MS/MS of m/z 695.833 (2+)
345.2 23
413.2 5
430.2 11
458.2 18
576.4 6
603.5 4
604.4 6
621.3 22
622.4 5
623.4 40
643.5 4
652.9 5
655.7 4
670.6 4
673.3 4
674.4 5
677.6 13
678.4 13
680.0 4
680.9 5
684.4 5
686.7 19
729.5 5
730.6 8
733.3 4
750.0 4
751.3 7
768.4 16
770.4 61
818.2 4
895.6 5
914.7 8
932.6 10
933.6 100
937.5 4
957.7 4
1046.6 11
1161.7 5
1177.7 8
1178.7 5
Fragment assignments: 623.4 (y5), 770.4 (y6), 933.6 (y7), 1046.6 (y8), 1161.7 (y9), 345.2 (b3), 458.2 (b4), 621.3 (b5), 768.4 (b6), 604.4 (b5-NH3), 751.3 (b6-NH3), 430.2 (a4), 686.7 (prec-H2O(2+)), 622.4 (b5 isotope)
Leading candidate: DNDIYFPEELK[Label:13C(6)15N(2)] - almost certain, 99%
Molecular formula: C57[13C]6H91N11[15N]2O22
Bond coverage: 5 of 10
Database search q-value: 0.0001
Source protein: Poly(ribitol-phosphate) beta-N-acetylglucosaminyltransferase TarS (tarS, A0A0H3JPC6)
Organism: Staphylococcus aureus
Measured neutral mass: 1389.651 Da

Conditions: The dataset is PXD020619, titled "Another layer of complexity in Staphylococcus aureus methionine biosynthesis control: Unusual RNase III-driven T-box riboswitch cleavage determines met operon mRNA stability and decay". The sample is from Staphylococcus aureus subsp. aureus str. Newman. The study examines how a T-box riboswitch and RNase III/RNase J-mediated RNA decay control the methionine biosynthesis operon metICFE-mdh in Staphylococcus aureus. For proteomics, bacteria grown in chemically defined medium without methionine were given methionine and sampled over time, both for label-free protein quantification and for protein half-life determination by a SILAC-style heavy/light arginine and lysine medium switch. Proteolytic enzyme: trypsin. Fragmentation was done with CID. The fragment scans are low resolution (about ±0.5 m/z).